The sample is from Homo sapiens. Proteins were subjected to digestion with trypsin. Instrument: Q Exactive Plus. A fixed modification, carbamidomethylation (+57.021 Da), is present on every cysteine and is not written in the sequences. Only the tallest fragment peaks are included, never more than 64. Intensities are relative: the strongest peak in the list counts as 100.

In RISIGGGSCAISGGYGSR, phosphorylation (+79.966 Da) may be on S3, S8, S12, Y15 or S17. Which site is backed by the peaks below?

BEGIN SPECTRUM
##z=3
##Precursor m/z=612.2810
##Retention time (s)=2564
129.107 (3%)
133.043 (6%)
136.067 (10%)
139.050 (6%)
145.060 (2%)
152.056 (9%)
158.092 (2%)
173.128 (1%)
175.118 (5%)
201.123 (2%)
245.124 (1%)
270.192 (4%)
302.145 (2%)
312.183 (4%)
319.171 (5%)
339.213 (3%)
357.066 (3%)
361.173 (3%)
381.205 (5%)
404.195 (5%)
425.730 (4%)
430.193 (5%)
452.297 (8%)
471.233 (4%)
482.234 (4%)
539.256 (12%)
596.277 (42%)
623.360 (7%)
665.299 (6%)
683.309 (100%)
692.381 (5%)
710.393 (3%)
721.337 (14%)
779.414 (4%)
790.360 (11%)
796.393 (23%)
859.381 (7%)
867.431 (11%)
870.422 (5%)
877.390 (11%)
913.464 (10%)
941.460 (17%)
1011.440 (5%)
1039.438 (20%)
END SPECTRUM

The modified site is S3, giving RIS[Phospho]IGGGSCAISGGYGSR. b7++ at 361.173 and b7 at 721.337 can be explained by S3 but not by S8. Judged by y7 at 683.309, y8 at 796.393 and b10 at 1039.438, the fit is to S3 and not to S12. When tested against y6 at 596.277, y7 at 683.309 and y8 at 796.393, the placement at S3 holds and the placement at Y15 does not.

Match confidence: 0.99
Assigned peaks:
133.04 immonium C(cam)
145.06 int. GS
158.09 y1-NH3
173.13 int. IS-CO
175.12 y1
201.12 int. IS
245.12 y2-NH3
270.19 b2
302.15 y3-NH3
312.18 b7-H3PO4++
319.17 y3
339.21 b3-H3PO4
361.17 b7++
452.30 b4-H3PO4
471.23 b10-H3PO4++
482.23 y4
539.26 y5
596.28 y6
623.36 b7-H3PO4
665.30 y7-H2O
683.31 y7
710.39 b8-H3PO4
721.34 b7
790.36 b8-H2O
796.39 y8
867.43 y9
870.42 b9-H3PO4
941.46 b10-H3PO4
1011.44 a10
1039.44 b10